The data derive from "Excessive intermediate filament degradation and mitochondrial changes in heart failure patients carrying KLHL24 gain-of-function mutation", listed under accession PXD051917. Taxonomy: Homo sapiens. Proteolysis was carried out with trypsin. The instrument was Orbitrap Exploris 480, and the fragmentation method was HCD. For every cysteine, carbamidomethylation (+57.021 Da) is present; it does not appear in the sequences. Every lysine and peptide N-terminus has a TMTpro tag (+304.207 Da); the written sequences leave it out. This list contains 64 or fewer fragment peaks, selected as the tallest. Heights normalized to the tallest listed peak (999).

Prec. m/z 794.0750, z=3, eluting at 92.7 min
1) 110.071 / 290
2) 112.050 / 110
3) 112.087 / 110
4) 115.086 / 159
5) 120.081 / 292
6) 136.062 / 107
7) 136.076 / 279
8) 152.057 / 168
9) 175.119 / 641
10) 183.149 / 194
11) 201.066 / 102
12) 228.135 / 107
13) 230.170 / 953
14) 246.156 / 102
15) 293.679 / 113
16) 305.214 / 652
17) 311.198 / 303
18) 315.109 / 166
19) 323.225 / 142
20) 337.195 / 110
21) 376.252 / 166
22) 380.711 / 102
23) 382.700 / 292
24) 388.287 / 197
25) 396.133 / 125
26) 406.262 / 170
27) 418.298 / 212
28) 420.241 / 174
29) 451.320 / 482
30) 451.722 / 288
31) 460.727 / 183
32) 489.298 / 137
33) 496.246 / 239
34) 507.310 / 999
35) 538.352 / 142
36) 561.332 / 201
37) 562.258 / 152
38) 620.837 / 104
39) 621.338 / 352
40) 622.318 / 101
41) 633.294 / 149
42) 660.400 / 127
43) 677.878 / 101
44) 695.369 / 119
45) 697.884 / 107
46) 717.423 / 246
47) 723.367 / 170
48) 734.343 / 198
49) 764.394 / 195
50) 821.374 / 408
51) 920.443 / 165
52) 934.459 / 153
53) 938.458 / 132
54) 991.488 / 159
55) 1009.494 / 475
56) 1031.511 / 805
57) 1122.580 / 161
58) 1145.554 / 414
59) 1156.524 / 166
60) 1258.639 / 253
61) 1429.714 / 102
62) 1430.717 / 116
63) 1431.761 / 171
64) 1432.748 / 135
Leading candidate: TTPCSSAIINPLSTAGNSER - 0.99
Elemental formula: C92[13C]7H167N27[15N]2O36S
Calculated mass: 2379.2025 Da
Explained intensity: 43%
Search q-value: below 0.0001
Species: Homo sapiens
Measured neutral mass: 2379.203 Da
Order taken from the database: P3-C4, G16-E19
Peak assignments:
R-NH3 immonium: 112.087
y(1): 175.119
tag ion: 305.214
b(1): 406.262
b(2)-H2O: 489.298
b(2): 507.310
y(5): 562.258
y(6): 633.294
y(7): 734.343
b(4): 764.394
y(8): 821.374
b(6)-H2O: 920.443
y(9): 934.459
b(6): 938.458
b(7)-H2O: 991.488
b(7): 1009.494
y(10): 1031.511
b(8): 1122.580
y(11): 1145.554
y(12): 1258.639